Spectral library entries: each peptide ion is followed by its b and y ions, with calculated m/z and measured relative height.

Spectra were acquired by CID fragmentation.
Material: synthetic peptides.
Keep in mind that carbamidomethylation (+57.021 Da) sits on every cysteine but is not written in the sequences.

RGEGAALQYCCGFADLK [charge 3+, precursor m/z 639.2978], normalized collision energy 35
223.634: 20 "y4 2+", 260.197: 190 "y2", 297.168: 10 "y5 2+", 325.679: 10 "y6 2+", 328.180: 280 "b7 2+",
343.172: 40 "b3", 375.224: 290 "y3", 392.209: 190 "b8 2+", 400.194: 20 "b4", 405.694: 110 "y7 2+",
446.261: 260 "y4", 471.231: 90 "b5", 473.741: 520 "b9 2+", 485.710: 240 "y8 2+", 542.268: 610 "b6",
553.756: 300 "b10 2+", 567.241: 880 "y9 2+", 593.329: 110 "y5", 631.271: 240 "y10 2+", 633.771: 20 "b11 2+",
650.351: 420 "y6", 655.352: 330 "b7", 662.282: 150 "b12 2+", 687.813: 180 "y11 2+", 723.331: 90 "y12 2+",
735.816: 510 "b13 2+", 758.850: 70 "y13 2+", 771.335: 800 "b14 2+", 783.411: 660 "b8", 787.361: 20 "y14 2+",
810.381: 500 "y7", 828.848: 970 "b15 2+", 851.882: 330 "y15 2+", 880.393: 30 "y16 2+", 885.390: 1000 "b16 2+",
946.474: 160 "b9", 970.412: 560 "y8", 1106.505: 50 "b10", 1133.475: 540 "y9", 1261.534: 60 "y10"

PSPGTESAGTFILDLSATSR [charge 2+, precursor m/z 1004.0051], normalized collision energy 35
434.236: 22 "y4", 521.268: 44 "y5", 569.257: 22 "b6", 634.352: 121 "y6", 656.289: 44 "b7",
727.326: 22 "b8", 749.379: 77 "y7", 862.463: 110 "y8", 863.436: 33 "y17 2+", 885.395: 22 "b10",
911.963: 1000 "y18 2+", 955.479: 55 "y19 2+", 975.547: 88 "y9", 1122.615: 99 "y10", 1145.547: 22 "b12",
1223.663: 33 "y11", 1258.631: 11 "b13", 1280.684: 165 "y12", 1351.722: 55 "y13", 1373.658: 55 "b14",
1438.754: 99 "y14", 1486.742: 11 "b15", 1567.796: 33 "y15"

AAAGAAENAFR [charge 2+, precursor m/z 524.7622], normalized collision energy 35
175.119: 80 "y1", 214.119: 70 "b3", 271.140: 150 "b4", 322.187: 260 "y2", 342.177: 320 "b5",
389.696: 40 "y7 2+", 393.224: 90 "y3", 413.214: 220 "b6", 418.206: 50 "y8 2+", 453.725: 1000 "y9 2+",
489.244: 90 "y10 2+", 507.267: 340 "y4", 542.257: 80 "b7", 636.310: 490 "y5", 656.300: 30 "b8",
707.347: 800 "y6", 727.337: 120 "b9", 778.384: 170 "y7", 835.406: 310 "y8", 874.405: 70 "b10",
906.443: 110 "y9"

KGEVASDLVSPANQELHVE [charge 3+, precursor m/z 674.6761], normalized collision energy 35
247.129: 11 "y2", 313.661: 98 "y5 2+", 384.188: 130 "y3", 400.711: 22 "b8 2+", 414.235: 22 "b4",
434.712: 43 "y7 2+", 450.245: 109 "b9 2+", 485.272: 87 "b5", 493.761: 294 "b10 2+", 497.272: 87 "y4",
518.757: 1000 "y9 2+", 542.288: 33 "b11 2+", 562.273: 619 "y10 2+", 572.304: 76 "b6", 577.806: 185 "b12 2+",
611.807: 43 "y11 2+", 626.314: 435 "y5", 634.828: 109 "b13 2+", 668.349: 11 "y12 2+", 687.331: 33 "b7",
698.857: 87 "b14 2+", 754.373: 98 "y6", 763.378: 76 "b15 2+", 800.415: 228 "b8", 819.920: 228 "b16 2+",
868.416: 130 "y7", 888.450: 120 "b17 2+", 899.483: 500 "b9", 937.984: 141 "b18 2+", 939.453: 65 "y8",
947.463: 33 "y18 2+", 986.515: 511 "b10", 1036.506: 294 "y9", 1123.538: 141 "y10", 1154.605: 33 "b12"

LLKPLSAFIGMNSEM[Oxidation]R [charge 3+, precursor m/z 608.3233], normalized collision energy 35
227.175: 48 "b2", 322.154: 143 "y2", 326.723: 24 "b6 2+", 355.270: 119 "b3", 392.160: 95 "y6 2+",
420.671: 262 "y7 2+", 435.776: 333 "b8 2+", 451.197: 167 "y3", 477.213: 310 "y8 2+", 492.318: 500 "b9 2+",
520.829: 310 "b10 2+", 538.229: 286 "y4", 550.747: 95 "y9 2+", 565.407: 48 "b5", 586.349: 381 "b11 2+",
629.781: 238 "y11 2+", 643.370: 167 "b12 2+", 652.439: 548 "b6", 686.886: 143 "b13 2+", 723.476: 143 "b7",
734.850: 119 "y13 2+", 751.408: 95 "b14 2+", 783.312: 381 "y6", 798.897: 143 "y14 2+", 824.925: 143 "b15 2+",
840.334: 1000 "y7", 855.439: 143 "y15 2+", 870.545: 571 "b8", 953.418: 71 "y8", 983.629: 238 "b9",
1040.650: 119 "b10"

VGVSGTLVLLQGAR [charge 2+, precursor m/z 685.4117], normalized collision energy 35
246.156: 55 "y2", 256.166: 66 "b3", 303.178: 330 "y3", 343.198: 44 "b4", 378.740: 11 "y7 2+",
400.219: 44 "b5", 431.236: 527 "y4", 435.282: 11 "y8 2+", 485.806: 44 "y9 2+", 501.267: 55 "b6",
514.317: 44 "y10 2+", 544.320: 659 "y5", 557.833: 88 "y11 2+", 607.367: 121 "y12 2+", 614.351: 363 "b7",
635.878: 176 "y13 2+", 657.404: 1000 "y6", 713.419: 297 "b8", 756.473: 824 "y7", 826.503: 527 "b9",
869.557: 396 "y8", 939.587: 319 "b10", 970.604: 154 "y9", 1027.626: 242 "y10", 1067.646: 352 "b11",
1114.658: 209 "y11", 1124.667: 88 "b12", 1195.704: 99 "b13", 1270.748: 22 "y13"